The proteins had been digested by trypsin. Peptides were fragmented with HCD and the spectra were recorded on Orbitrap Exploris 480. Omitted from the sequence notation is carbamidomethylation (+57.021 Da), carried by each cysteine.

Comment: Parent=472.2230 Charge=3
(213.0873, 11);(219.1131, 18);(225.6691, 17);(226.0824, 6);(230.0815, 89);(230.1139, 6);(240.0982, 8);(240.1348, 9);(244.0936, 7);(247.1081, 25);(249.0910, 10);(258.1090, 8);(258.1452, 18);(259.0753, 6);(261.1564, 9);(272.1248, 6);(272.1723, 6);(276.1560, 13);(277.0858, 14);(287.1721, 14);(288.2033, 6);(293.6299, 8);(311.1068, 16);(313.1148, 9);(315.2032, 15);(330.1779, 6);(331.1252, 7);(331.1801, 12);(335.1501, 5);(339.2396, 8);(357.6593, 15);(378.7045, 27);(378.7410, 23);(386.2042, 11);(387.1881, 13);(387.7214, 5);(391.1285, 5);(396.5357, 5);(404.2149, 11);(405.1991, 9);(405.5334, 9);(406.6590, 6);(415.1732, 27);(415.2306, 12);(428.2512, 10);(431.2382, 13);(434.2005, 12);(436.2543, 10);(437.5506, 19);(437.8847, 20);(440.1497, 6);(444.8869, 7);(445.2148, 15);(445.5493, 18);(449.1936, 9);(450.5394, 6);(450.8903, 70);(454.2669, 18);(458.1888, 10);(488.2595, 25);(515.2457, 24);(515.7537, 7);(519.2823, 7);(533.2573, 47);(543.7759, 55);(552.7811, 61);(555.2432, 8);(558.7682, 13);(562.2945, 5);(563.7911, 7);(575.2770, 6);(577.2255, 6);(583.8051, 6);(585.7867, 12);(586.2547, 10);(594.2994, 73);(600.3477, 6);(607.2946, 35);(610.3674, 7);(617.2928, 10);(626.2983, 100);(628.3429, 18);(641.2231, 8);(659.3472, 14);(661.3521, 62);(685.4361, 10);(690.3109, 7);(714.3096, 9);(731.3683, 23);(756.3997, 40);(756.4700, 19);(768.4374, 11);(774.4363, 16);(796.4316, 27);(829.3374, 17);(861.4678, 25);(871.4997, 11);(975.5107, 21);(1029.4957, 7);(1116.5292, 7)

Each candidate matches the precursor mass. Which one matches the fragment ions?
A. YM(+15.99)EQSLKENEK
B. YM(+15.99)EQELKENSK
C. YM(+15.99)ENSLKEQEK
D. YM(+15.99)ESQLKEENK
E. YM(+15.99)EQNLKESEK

Option C.

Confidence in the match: firm
Annotation: {"247.11": "b2-64", "258.15": "y2-18", "276.16": "y2", "311.11": "b2", "313.11": "int(ENS-18)", "331.13": "int(ENS)", "331.18": "y5(2+)", "386.20": "y3-18", "387.19": "y3-17", "387.72": "y6(2+)", "391.13": "int(M(+15.99)EN)", "404.21": "y3", "431.24": "y7(2+)", "440.15": "b3", "450.89": "p-64(3+)", "488.26": "y8(2+)", "515.25": "y4-18", "533.26": "y4", "543.78": "y9-18(2+)", "552.78": "y9(2+)", "577.23": "b5-64", "594.30": "y10-64(2+)", "617.29": "y10-18(2+)", "626.30": "y10(2+)", "641.22": "b5", "661.35": "y5", "690.31": "b6-64", "774.44": "y6", "861.47": "y7", "975.51": "y8"}
Further peaks fit a co-eluting peptide: TPPSSGEPPKSGDR (3+, m/z 471.23): y4 434.20, y5 562.29, y6 659.35, y7 756.40, y10 1029.50, y11 1116.53